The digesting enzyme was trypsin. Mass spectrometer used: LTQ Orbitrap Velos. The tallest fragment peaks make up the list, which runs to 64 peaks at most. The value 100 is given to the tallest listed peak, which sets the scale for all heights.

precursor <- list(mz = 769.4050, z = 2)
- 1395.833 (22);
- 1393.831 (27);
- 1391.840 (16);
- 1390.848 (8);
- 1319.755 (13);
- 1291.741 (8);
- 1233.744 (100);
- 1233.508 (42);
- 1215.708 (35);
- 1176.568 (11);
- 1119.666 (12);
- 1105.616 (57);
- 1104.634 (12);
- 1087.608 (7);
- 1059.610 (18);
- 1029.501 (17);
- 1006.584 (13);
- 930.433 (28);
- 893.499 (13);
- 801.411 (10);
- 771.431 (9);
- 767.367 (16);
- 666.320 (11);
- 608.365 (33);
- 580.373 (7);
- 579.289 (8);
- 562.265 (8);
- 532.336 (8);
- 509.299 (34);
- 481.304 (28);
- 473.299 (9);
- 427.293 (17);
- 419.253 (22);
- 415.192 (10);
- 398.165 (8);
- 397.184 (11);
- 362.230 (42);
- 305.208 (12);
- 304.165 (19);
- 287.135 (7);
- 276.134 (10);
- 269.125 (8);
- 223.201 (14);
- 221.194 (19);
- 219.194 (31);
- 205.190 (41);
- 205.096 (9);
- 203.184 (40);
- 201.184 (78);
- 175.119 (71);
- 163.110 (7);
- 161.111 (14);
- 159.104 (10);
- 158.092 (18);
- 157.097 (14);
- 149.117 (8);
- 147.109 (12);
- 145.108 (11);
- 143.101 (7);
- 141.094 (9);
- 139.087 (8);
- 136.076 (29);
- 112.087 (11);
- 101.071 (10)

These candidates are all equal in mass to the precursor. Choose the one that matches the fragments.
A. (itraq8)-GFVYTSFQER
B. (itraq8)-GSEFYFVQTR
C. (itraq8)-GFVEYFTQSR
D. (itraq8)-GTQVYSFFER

The answer is A, (itraq8)-GFVYTSFQER.

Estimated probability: 99%
Ion assignments: y1 = 175.12 | b1 = 362.23 | b2 = 509.30 | b3 = 608.37 | immonium Y = 136.08 | a2 = 481.30 | y7 = 930.43 | y2 = 304.17 | y1-NH3 = 158.09 | y8 = 1029.50 | y6 = 767.37 | y5 = 666.32 | y9 = 1176.57 | immonium R-NH3 = 112.09 | y3-NH3 = 415.19 | immonium Q = 101.07 | b4 = 771.43 | y4-NH3 = 562.27 | y4 = 579.29 | y2-NH3 = 287.14 | a3 = 580.37